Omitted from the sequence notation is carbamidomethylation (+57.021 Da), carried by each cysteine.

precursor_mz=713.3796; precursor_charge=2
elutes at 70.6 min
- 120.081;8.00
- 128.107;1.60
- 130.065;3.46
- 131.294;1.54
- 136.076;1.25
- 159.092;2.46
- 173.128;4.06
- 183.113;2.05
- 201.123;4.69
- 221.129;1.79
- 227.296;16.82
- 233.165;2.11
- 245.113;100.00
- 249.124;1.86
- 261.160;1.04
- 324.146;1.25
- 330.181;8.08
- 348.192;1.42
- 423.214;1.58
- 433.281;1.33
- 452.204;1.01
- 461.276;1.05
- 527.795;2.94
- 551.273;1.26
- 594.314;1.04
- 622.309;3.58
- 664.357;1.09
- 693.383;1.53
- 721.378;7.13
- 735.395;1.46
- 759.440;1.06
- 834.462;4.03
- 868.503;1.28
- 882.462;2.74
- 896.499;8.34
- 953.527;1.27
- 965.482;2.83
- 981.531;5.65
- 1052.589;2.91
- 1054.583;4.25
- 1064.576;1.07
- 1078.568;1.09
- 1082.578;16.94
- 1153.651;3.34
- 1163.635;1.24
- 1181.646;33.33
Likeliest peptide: VTFLGLQHWVPE, confident
Elemental formula: C69H100N16O17
Calculated monoisotopic mass: 1424.7452 Da
Bond coverage: 7 of 11
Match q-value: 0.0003
Protein: Lactadherin (MFGE8, Q08431)
Termini: one end was not made by the enzyme
Explained peaks:
y2 245.113
b10 1181.646
b9 1082.578
b8 896.499
b3-H2O 330.181
imm F 120.081
b2 201.123
a9 1054.583
a2 173.128
a10 1153.651
y8 965.482
imm W 159.092
FL-CO internal 233.165
b2-H2O 183.113
TF internal 249.124
TF-CO internal 221.129
HWV internal 423.214
b3 348.192
a4 433.281
a8 868.503
QHWV internal 551.273
HW internal 324.146
b10-H2O 1163.635
y9 1078.568
b9-H2O 1064.576
b7 759.440
b4 461.276
FL internal 261.160
QHW internal 452.204

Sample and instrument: Sample species: Homo sapiens. enzyme=trypsin. The measurements used Orbitrap Exploris 480 as the mass spectrometer and HCD for fragmentation.